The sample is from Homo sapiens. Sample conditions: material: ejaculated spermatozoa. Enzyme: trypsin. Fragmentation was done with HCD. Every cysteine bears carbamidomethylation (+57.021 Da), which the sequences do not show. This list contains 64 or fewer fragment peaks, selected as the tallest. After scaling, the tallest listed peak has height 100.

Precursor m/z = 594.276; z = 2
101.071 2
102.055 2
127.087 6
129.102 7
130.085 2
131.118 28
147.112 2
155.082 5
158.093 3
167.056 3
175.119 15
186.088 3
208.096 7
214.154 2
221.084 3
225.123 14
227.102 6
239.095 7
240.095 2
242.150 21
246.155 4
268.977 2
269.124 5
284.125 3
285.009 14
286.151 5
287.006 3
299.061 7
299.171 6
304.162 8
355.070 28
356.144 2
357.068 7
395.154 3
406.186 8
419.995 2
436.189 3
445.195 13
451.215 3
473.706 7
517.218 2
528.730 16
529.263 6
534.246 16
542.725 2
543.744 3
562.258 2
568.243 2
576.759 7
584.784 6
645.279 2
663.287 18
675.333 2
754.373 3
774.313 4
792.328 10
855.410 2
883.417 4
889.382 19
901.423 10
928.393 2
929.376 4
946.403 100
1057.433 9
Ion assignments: imm Q (101.07), imm E (102.06), internal GP-CO (127.09), internal GP (155.08), y1-NH3 (158.09), y1 (175.12), internal QG (186.09), a2 (214.15), b2-NH3 (225.12), internal PE (227.10), b2 (242.15), y2 (246.16), internal GPE (284.13), b3 (299.17), internal PEE (356.14), y3 (406.19), y7-H2O^2 (436.19), y7^2 (445.20), y8^2 (473.71), y4-NH3 (517.22), y9-H2O^2 (528.73), y4 (534.25), y5-H2O (645.28), y5 (663.29), y6-H2O (774.31), y6 (792.33), y7 (889.38), y8-H2O (928.39), y8-NH3 (929.38), y8 (946.40), y9-NH3 (1057.43)
Best hit: LQGPEEQCAR
ID confidence: 99%
Modifications: only the fixed ones; Monoisotopic mass: 1186.5401 Da; Cleavages seen: 8 of 9; Taxon: Homo sapiens; Measured neutral mass: 1186.537 Da; Residues whose order the peaks leave open: L1-Q2